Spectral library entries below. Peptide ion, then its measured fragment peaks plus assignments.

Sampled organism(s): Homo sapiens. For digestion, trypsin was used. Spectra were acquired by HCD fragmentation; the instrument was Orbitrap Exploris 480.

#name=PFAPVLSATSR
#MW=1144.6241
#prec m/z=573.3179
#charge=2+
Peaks
mz:110.07; abundance:2
mz:120.08; abundance:13; id:imm(F)
mz:127.09; abundance:2
mz:129.10; abundance:3
mz:136.08; abundance:4
mz:142.12; abundance:5
mz:143.12; abundance:2
mz:152.11; abundance:3
mz:155.08; abundance:3
mz:159.08; abundance:2
mz:159.09; abundance:2
mz:159.11; abundance:11
mz:169.10; abundance:3
mz:169.13; abundance:4
mz:171.11; abundance:2
mz:175.12; abundance:4; id:y(1)
mz:183.15; abundance:2
mz:185.09; abundance:2
mz:187.11; abundance:3
mz:187.14; abundance:19
mz:197.13; abundance:20
mz:199.18; abundance:2
mz:201.12; abundance:2
mz:207.11; abundance:3
mz:208.11; abundance:2
mz:215.14; abundance:22
mz:217.13; abundance:39; id:a(2)
mz:219.15; abundance:3
mz:227.67; abundance:2
mz:231.10; abundance:5
mz:233.16; abundance:15
mz:235.11; abundance:1
mz:245.13; abundance:50; id:b(2)
mz:247.14; abundance:2
mz:255.14; abundance:3
mz:261.16; abundance:12
mz:268.17; abundance:3; id:int. APV
mz:272.17; abundance:7
mz:310.21; abundance:27; id:int. PVL
mz:316.16; abundance:30; id:b(3)
mz:316.21; abundance:2
mz:328.22; abundance:4
mz:331.17; abundance:5
mz:345.17; abundance:6
mz:358.21; abundance:5; id:y(7)-H2O++
mz:360.23; abundance:2
mz:362.21; abundance:3
mz:363.20; abundance:2
mz:401.71; abundance:9
mz:409.71; abundance:2
mz:415.74; abundance:14; id:y(8)++
mz:434.23; abundance:3; id:y(4)
mz:437.24; abundance:15
mz:443.26; abundance:2
mz:447.30; abundance:2
mz:451.26; abundance:4; id:y(9)++
mz:453.24; abundance:2
mz:457.25; abundance:23
mz:461.27; abundance:1
mz:475.30; abundance:2
mz:493.20; abundance:5
mz:498.27; abundance:2
mz:499.76; abundance:6
mz:521.27; abundance:10; id:y(5)
mz:530.29; abundance:3
mz:564.30; abundance:3
mz:629.36; abundance:5
mz:634.35; abundance:16; id:y(6)
mz:652.31; abundance:2
mz:653.32; abundance:2
mz:671.34; abundance:58
mz:689.32; abundance:6
mz:723.35; abundance:3
mz:724.35; abundance:4
mz:733.41; abundance:12; id:y(7)
mz:774.41; abundance:2
mz:776.43; abundance:4
mz:785.44; abundance:2
mz:791.43; abundance:2
mz:802.40; abundance:8
mz:818.41; abundance:65
mz:820.43; abundance:2
mz:830.27; abundance:2
mz:830.47; abundance:100; id:y(8)
mz:871.42; abundance:2
mz:873.48; abundance:14
mz:878.48; abundance:3
mz:884.47; abundance:2
mz:901.51; abundance:42; id:y(9)
mz:903.49; abundance:3
mz:905.47; abundance:2
mz:915.49; abundance:5
mz:931.50; abundance:37
mz:957.46; abundance:5
mz:958.45; abundance:12
mz:998.53; abundance:6
mz:999.50; abundance:3
mz:1032.54; abundance:10
mz:1042.52; abundance:2
mz:1048.58; abundance:16; id:y(10)
Probability: 99%